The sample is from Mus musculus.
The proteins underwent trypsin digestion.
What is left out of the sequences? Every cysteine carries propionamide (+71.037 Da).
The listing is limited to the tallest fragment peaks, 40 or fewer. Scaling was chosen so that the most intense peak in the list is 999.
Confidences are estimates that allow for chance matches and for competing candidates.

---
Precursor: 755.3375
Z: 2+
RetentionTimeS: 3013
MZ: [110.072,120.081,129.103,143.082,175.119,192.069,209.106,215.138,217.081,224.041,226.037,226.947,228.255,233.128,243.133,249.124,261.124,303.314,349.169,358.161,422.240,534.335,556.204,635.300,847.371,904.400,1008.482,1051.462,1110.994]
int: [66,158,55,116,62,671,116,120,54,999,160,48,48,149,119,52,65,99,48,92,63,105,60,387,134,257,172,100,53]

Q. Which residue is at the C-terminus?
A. R, that is, arginine.

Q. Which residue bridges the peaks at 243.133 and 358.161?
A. The separation is 115.028, consistent with aspartate (D) at residue mass 115.027.

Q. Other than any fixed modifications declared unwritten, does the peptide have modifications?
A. No, there is none to report.

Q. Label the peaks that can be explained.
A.
y5 635.30
y8 904.40
immonium F 120.08
y7 847.37
a2 215.14
b2 243.13
y9 1051.46
b3 358.16
y1 175.12

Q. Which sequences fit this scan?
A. LEDTFGPDPTMMR
P(correct): 99%

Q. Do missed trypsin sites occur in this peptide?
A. None.